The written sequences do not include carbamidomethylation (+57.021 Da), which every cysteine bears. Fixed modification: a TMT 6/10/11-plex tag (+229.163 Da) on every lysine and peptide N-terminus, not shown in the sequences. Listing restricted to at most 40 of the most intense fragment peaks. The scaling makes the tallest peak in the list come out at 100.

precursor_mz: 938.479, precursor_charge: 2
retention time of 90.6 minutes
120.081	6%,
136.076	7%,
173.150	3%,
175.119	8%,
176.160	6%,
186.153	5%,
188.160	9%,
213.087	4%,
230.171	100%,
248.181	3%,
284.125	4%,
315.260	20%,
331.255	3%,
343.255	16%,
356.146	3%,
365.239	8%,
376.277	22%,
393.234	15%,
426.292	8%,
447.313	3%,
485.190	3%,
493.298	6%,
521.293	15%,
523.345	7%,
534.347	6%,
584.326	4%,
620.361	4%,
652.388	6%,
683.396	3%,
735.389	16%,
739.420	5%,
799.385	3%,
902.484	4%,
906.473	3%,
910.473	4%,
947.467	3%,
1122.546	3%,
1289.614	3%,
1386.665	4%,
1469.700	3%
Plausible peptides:
- IM[Oxidation]PEEEYSEFK - 0.99
PTMs: oxidation on M2; Explained intensity: 63%; Bonds covered: 8 of 10; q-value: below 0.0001; Protein: Ras GTPase-activating protein 1 (Rasa1, E9PYG6); Position in protein: 708-718
Interpreted peaks: 376.277 y1 | 523.345 y2 | 652.388 y3 | 739.420 y4 | 902.484 y5 | 1289.614 y8 | 1386.665 y9 | 343.255 b1 | 1469.700 y10-CH4SO | 426.292 b2-CH4SO | 910.473 b6-CH4SO | 315.260 a1 | 906.473 parent-CH4SO^2 | 356.146 PEE internal | 485.190 PEEE internal | 120.081 F immonium | 136.076 Y immonium | 230.171 cleaved tag

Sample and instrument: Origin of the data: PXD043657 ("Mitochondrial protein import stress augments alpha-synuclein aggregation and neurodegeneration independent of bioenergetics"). This one is from Mus musculus. Sample conditions: material: spinal cord, Triton X-100 insoluble fraction; extract: 0.5% Triton X-100 insoluble fraction. Protease used: trypsin. Analysis was carried out on Orbitrap Fusion Lumos.